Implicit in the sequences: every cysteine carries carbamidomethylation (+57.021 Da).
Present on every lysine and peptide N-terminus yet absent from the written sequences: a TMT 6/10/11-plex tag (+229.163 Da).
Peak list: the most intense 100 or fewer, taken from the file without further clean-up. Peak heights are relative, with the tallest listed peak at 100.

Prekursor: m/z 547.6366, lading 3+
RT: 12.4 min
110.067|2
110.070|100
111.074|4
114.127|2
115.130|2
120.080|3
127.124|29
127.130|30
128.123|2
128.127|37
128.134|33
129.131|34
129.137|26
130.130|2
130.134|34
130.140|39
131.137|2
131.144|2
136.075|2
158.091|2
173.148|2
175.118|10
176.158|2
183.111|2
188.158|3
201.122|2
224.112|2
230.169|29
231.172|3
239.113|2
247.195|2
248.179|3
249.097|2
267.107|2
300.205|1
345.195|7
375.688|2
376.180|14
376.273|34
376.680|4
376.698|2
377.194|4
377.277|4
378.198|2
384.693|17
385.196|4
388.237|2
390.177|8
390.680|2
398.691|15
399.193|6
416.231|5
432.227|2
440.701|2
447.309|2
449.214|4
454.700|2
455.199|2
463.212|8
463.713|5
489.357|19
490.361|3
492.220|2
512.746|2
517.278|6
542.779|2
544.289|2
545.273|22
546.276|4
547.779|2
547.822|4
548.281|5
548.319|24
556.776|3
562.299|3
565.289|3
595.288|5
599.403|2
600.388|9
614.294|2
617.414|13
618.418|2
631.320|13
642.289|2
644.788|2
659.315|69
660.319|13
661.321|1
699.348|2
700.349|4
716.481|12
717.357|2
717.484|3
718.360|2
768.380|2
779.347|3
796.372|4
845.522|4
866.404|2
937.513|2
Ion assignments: y1 +K (376.27), y2 +L (489.36), y3 +Q (617.41), y4 +V (716.48), y5 +E (845.52), b1 +D (345.20), b2 +A (416.23), b3 +E (545.27), b4 +N (659.32), b5 +H (796.37), b5++ (398.69), b6++ +E (463.21), b7++ +V (512.75), y3-H2O (599.40), y3-NH3 (600.39), b4-NH3 (642.29), b5-NH3 (779.35), b5-NH3++ (390.18), b6-NH3++ (454.70), a2 (388.24), a3 (517.28), a4 (631.32), a5 (768.38), internal HE-CO (239.11), internal HE-H2O (249.10), internal HE (267.11), imm. H (110.07), tag ion (230.17), tag reporter (127.12), tag reporter (127.13), tag reporter (128.12), tag reporter (128.13), tag reporter (128.13), tag reporter (129.13), tag reporter (129.14), tag reporter (130.13), tag reporter (130.13), tag reporter (130.14), tag reporter (131.14), tag reporter (131.14), imm. H iso1 (111.07), tag ion iso1 (231.17), b5-NH3++ iso1 (390.68), b5++ iso1 (399.19), b6-NH3++ iso1 (455.20), b6++ iso1 (463.71), y2 iso1 (490.36), b3 iso1 (546.28), y3 iso1 (618.42), b4 iso1 (660.32), b4 iso2 (661.32), y4 iso1 (717.48)
Best hit: DAENHEVQLK (near certain)
Chemical formula: C65[13C]8H119N17[15N]2O23
Calculated monoisotopic mass: 1639.8935 Da
Precursor mass error: -3.4 ppm
Share of listed intensity explained: 80%
Cleavages seen: 9 of 9
Observed mass: 1639.888 Da
Order taken from the database: none

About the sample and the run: Peptides were produced with trypsin as the protease. Precursors were fragmented using HCD.